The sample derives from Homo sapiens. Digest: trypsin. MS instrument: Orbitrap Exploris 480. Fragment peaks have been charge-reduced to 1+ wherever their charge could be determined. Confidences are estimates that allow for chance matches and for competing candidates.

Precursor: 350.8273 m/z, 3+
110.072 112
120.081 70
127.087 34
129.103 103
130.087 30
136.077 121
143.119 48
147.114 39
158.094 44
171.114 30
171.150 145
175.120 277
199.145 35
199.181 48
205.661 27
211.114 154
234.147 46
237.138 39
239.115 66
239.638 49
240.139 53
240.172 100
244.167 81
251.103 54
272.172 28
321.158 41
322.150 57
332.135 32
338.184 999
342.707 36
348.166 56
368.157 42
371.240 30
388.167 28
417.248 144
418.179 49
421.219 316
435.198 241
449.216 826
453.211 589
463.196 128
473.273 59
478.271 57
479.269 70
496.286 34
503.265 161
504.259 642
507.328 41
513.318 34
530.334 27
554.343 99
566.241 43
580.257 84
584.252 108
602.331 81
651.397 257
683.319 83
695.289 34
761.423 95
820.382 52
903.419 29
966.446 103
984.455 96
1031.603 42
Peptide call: ETHVMDYR - 0.99
Molecular formula: C44H67N13O15S; Matched intensity: 49%; Bonds covered: 6 of 7; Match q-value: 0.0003; Measured neutral mass: 1049.460 Da; Residues whose order the peaks leave open: E1-T2
Labelled peaks:
mz,ion
338.184,y(2)
449.216,b(4)-H2O
453.211,y(3)
175.120,y(1)
435.198,y(3)-H2O
136.077,immonium Y
110.072,immonium H
584.252,y(4)
580.257,b(5)-H2O
683.319,y(5)
239.115,int TH
820.382,y(6)
158.094,y(1)-NH3
566.241,y(4)-H2O
368.157,b(3)
321.158,y(2)-NH3
237.138,int HV
695.289,b(6)-H2O
903.419,y(7)-H2O